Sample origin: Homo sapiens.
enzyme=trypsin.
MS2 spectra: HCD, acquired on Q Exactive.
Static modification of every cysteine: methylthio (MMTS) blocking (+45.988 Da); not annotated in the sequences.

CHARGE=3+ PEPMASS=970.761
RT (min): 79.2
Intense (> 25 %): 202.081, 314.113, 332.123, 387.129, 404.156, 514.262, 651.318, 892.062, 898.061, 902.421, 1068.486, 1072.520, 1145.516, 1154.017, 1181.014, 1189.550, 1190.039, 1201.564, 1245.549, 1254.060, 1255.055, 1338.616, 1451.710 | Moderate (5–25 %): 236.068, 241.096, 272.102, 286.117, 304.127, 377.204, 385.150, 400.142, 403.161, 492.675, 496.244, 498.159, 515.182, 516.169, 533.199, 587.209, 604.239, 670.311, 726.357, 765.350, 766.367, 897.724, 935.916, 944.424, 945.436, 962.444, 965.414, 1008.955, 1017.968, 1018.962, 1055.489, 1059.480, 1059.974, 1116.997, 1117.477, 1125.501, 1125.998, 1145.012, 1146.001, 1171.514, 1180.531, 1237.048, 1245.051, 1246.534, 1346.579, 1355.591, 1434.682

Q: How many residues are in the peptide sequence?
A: 25 residues long.

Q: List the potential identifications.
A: {"SNW[Oxidation]EAGNTFTCSVLHEGLHNHHTEK": "90%"}

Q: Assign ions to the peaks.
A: {"1154.017": "y20++", "1338.616": "y11", "1189.550": "y21++", "514.262": "y4", "1072.520": "y9", "1181.014": "y21-NH3++", "332.123": "int(W[Oxidation]E)", "1145.516": "y20-NH3++", "1451.710": "y12", "387.129": "b3-NH3", "902.421": "y7", "651.318": "y5", "1068.486": "y18++", "202.081": "b2", "404.156": "b3", "1201.564": "y10", "1254.060": "y22++", "314.113": "int(W[Oxidation]E-H2O)", "1245.549": "y22-NH3++", "1180.531": "y21-H2O++", "1125.998": "y19++ M+1", "1059.974": "y18-NH3++", "726.357": "y12++", "516.169": "b4-NH3", "1055.489": "y9-NH3", "377.204": "y3", "1346.579": "y23-NH3++", "533.199": "b4", "1008.955": "y17-H2O++", "403.161": "int(W[Oxidation]EA)", "1017.968": "y17++", "1145.012": "y20-H2O++", "765.350": "y6", "1245.051": "y22-H2O++", "496.244": "y4-H2O", "304.127": "int(W[Oxidation]E-CO)", "944.424": "y16++", "1116.997": "y19-NH3++", "1434.682": "y12-NH3", "1125.501": "y19++", "935.916": "y16-NH3++", "1059.480": "y18-H2O++", "385.150": "int(W[Oxidation]EA-H2O)", "604.239": "b5", "515.182": "b4-H2O", "587.209": "b5-NH3"}

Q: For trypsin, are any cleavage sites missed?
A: Missed cleavages: none.

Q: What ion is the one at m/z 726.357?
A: Assignment for m/z 726.357: y12++, i.e. the last 12 residues (LHEGLHNHHTEK), charge 2+.

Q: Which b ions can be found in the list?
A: b2, b3, b4 and b5.